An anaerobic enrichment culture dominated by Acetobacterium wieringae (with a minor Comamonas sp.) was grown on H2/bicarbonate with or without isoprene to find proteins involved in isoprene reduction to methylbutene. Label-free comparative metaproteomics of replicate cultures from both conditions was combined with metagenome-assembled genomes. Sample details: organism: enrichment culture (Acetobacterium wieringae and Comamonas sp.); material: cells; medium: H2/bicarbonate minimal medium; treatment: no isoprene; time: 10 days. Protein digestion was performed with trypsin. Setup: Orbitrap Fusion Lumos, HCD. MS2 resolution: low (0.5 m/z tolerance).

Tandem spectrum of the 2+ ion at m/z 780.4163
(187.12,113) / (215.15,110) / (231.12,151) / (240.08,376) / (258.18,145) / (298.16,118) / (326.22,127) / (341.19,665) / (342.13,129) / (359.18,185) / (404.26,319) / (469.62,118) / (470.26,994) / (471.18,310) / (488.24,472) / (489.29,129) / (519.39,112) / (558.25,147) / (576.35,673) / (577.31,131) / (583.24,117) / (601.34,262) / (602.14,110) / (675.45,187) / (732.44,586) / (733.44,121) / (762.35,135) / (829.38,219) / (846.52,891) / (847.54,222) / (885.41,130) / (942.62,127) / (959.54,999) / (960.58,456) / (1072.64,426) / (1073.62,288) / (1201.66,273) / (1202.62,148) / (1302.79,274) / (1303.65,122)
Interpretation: (+43.01)-TLTEIINGVGDGTVK
Est. probability: 0.85
Modifications: carbamylation on the N-terminus
Molecular formula: C66H114N18O25
Theoretical neutral mass: 1558.8203 Da
Mass error: -1.4 ppm
Backbone bonds with an ion: 10 of 14
Measured neutral mass: 1558.818 Da
Residues the ladder does not order: T1-L2, G12-K15
Ion assignments: 959.54 = y10; 470.26 = b4-H2O; 846.52 = y9; 576.35 = y6; 341.19 = b3-H2O; 732.44 = y8; 488.24 = b4; 960.58 = y10 iso1; 1072.64 = y11; 240.08 = b2-H2O; 404.26 = y4; 471.18 = b4-H2O iso1; 1073.62 = y11 iso1; 1302.79 = y13; 1201.66 = y12; 601.34 = b5; 847.54 = y9 iso1; 829.38 = y9-NH3; 675.45 = y7; 359.18 = b3; 1202.62 = y12 iso1; 558.25 = y6-H2O; 258.18 = b2; 577.31 = y6 iso1; 885.41 = b8; 489.29 = b4 iso1; 1303.65 = y13 iso1; 733.44 = y8 iso1; 583.24 = b5-H2O; 519.39 = y5